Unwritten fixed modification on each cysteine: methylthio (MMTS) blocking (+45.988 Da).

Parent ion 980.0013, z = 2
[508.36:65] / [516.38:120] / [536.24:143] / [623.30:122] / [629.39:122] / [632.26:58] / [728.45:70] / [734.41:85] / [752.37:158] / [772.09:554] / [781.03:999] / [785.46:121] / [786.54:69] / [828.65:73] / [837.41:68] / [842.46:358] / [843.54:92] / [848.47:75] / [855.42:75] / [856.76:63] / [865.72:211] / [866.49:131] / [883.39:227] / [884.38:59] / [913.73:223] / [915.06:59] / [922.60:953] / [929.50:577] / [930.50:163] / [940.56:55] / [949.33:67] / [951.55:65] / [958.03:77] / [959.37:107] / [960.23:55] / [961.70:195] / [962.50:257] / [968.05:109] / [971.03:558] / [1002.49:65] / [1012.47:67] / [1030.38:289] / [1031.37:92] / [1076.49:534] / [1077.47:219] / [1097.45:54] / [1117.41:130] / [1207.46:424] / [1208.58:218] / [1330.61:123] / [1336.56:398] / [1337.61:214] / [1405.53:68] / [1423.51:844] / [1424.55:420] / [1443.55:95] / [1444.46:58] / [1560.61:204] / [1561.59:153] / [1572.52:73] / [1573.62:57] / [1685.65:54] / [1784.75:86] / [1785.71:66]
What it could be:
- DLGIHSEMFSGGVIELVR - 0.99
Molecular formula: C86H139N23O27S; Monoisotopic mass: 1957.9931 Da; Error: -2.6 ppm; From protein: Acetyl-CoA hydrolase (BEMITA_LOCUS14144, A0A9P0AP05); Residues: 278-295; Organism: Bemisia tabaci; Neutral mass: 1957.988 Da
Marked peaks: y14++ 781.03 | y17++ 922.60 | y13 1423.51 | y9 929.50 | p-H2O++ 971.03 | y14-H2O++ 772.09 | y10 1076.49 | y11 1207.46 | y13 M+1 1424.55 | y12 1336.56 | y8 842.46 | b9 1030.38 | b8 883.39 | y10 M+1 1077.47 | y11 M+1 1208.58 | y12 M+1 1337.61 | y14 1560.61 | y9 M+1 930.50 | b7 752.37 | y14 M+1 1561.59 | b5 536.24 | b10 1117.41 | b13 1330.61 | b6 623.30 | y5 629.39 | y7 785.46 | y4 516.38 | b14 1443.55 | b9 M+1 1031.37 | y8 M+1 843.54 | b17 1784.75 | b7-H2O 734.41 | a8 855.42 | b15 1572.52 | y6 728.45 | y7 M+1 786.54 | y13-H2O 1405.53 | y15++ 837.41 | b9-H2O 1012.47 | b17 M+1 1785.71 | a5 508.36 | a9 1002.49 | b8 M+1 884.38 | b14 M+1 1444.46 | b15 M+1 1573.62 | b16 1685.65

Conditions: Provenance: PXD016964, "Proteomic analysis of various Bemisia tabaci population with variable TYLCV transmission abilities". The sample originates from Bemisia tabaci. The sample: material: whole adult insects; medium: cotton seedlings. Digestion: trypsin. MS instrument: LTQ Orbitrap Velos. Expect fragment mass errors of up to 0.5 m/z.